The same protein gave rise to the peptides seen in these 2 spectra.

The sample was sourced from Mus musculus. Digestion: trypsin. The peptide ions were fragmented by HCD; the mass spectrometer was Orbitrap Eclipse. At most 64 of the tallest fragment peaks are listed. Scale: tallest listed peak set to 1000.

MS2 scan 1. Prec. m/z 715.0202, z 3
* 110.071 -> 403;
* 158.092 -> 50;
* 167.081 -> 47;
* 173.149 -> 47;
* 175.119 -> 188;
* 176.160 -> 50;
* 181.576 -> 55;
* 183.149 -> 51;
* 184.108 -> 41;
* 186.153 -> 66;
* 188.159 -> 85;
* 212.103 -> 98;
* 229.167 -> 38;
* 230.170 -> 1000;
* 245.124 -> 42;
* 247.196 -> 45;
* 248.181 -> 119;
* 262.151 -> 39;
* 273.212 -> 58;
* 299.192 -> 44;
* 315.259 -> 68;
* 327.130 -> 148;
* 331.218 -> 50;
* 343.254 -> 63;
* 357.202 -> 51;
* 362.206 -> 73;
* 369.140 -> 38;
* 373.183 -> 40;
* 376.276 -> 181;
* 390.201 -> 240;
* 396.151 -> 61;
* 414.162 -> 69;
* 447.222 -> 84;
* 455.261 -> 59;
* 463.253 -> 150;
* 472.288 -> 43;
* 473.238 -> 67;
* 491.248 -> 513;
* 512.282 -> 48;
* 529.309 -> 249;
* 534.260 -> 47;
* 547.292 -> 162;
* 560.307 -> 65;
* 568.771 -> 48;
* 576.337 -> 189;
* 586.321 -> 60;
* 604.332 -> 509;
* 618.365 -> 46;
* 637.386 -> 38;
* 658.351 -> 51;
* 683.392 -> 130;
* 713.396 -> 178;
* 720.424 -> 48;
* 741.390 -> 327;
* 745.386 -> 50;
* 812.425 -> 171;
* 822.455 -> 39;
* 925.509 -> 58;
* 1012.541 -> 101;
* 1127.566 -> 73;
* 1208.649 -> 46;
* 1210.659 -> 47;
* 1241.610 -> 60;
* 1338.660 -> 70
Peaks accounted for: y1 +R 175.12, y2 +S 262.15, y4 +PL 472.29, y5 +G 529.31, y6 +E 658.35, b1 +(tmt)-C(cam) 390.20, b2 +T 491.25, b3 +L 604.33, b4 +H 741.39, b7 2+ +PND 534.26, b10 +SLA 1338.66, y1-NH3 158.09, y2-NH3 245.12, y4-NH3 455.26, y5-NH3 512.28, y8-CH4SO 812.43, y9-CH4SO 925.51, y10-CH4SO 1012.54, y11-CH4SO 1127.57, y12-CH4SO 1241.61, b2-H2O 473.24, b3-H2O 586.32, b8-H2O 2+ 568.77, a1 362.21, a2 463.25, a3 576.34, a4 713.40, int(PN-CO) 184.11, int(PN) 212.10, int(PND) 327.13, int(PNDS) 414.16, imm. H 110.07, whole tag 230.17
Leading candidate: (tmt)-C(cam)TLHPNDSLAM(ox)EGPLSR
ID confidence: 99%

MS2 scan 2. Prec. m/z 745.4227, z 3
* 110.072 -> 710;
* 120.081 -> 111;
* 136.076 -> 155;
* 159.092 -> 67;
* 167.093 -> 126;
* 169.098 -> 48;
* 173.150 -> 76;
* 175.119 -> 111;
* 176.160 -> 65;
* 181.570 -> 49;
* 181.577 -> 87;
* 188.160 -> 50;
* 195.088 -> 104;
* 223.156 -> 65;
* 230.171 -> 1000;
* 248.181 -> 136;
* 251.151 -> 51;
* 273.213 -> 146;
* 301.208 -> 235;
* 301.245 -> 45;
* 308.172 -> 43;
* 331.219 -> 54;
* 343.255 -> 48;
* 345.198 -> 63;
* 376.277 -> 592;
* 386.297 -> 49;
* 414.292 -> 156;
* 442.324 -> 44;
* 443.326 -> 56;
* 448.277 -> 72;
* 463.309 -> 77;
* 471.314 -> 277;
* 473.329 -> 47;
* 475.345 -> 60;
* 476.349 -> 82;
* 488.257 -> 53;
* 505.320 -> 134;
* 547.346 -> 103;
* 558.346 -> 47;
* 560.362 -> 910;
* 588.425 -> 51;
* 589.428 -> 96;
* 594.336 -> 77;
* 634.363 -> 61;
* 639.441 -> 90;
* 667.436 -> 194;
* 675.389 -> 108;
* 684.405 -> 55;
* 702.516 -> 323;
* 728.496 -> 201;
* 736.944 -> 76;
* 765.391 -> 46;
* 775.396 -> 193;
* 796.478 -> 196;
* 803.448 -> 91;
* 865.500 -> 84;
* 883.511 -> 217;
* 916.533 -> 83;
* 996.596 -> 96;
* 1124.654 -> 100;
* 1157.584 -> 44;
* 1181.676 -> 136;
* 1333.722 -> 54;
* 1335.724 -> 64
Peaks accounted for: y1 +K(tmt) 376.28, y2 +S 463.31, y3 +P 560.36, y4 +D 675.39, y5 +Q 803.45, y6 +L 916.53, b1 +(tmt)-A 301.21, b2 +L 414.29, b3 +G 471.31, b5 +PV 667.44, b6 +E 796.48, b7 +S 883.51, b8 +L 996.60, b9 +Q 1124.65, b10 +G 1181.68, y2-H2O 2+ 223.16, b7-H2O 865.50, a1 273.21, a2 386.30, a5 639.44, int(GH-CO) 167.09, int(GH) 195.09, int(HL) 251.15, int(GHL) 308.17, imm. H 110.07, whole tag 230.17
Leading candidate: (tmt)-ALGPVESLQGHLQDPSK(tmt)
ID confidence: 99%

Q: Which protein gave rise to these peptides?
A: Lethal(2) giant larvae protein homolog 1 (Llgl1, Q80Y17).

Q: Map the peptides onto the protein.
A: ALGPVESLQGHLQDPSK (193-209), CTLHPNDSLAMEGPLSR (635-651).

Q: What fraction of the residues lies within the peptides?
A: Of 1036 residues, they cover 34 (3%).